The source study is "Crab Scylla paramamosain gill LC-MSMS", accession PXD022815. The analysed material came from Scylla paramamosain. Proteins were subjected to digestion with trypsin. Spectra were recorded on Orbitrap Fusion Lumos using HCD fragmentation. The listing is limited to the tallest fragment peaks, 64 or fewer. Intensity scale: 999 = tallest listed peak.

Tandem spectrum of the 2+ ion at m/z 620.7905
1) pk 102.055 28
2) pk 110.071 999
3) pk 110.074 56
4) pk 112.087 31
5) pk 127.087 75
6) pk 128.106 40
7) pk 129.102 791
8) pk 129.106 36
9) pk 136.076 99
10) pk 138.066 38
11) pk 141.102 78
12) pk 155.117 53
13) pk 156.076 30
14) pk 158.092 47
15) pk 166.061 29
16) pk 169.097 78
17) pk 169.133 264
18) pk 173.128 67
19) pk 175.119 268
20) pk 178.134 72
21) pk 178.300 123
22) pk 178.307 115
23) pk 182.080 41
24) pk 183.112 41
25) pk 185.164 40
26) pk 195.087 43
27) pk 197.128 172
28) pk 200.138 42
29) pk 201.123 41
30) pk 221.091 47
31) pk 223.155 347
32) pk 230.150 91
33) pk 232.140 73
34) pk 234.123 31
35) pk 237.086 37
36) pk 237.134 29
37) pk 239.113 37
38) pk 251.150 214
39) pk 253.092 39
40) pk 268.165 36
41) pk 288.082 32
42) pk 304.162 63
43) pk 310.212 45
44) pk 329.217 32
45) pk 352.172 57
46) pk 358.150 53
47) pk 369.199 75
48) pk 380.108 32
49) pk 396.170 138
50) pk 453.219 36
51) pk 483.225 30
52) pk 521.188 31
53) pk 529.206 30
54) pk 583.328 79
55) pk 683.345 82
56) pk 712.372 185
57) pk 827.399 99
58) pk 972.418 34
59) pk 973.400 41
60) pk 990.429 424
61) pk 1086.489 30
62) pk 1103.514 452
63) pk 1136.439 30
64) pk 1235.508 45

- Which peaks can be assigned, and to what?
  175.119 y1 +R
232.140 y2 +G
369.199 y3 +H
583.328 y5 +LT
712.372 y6 +E
827.399 y7 +D
990.429 y8 +M[Dioxidation]
1103.514 y9 +L
251.150 b2 +HL
529.206 b4 +M[Dioxidation]D
158.092 y1-17
352.172 y3-17
453.219 y4-17
972.418 y8-18
973.400 y8-17
1086.489 y9-17
396.170 b3-18
223.155 a2
195.087 HG internal
239.113 TH internal
521.188 LM[Dioxidation]DE internal
102.055 Imm-E
110.071 Imm-H
112.087 Imm-R-17

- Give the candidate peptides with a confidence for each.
  HLM[Dioxidation]DELTHGR (probable, 90%)

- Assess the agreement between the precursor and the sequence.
  Since the calculated m/z is 620.7906, the error works out to -0.1 ppm.

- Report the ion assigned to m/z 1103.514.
  The ion at m/z 1103.514 is y9, corresponding to the last 9 residues (LMDELTHGR), charge 1+.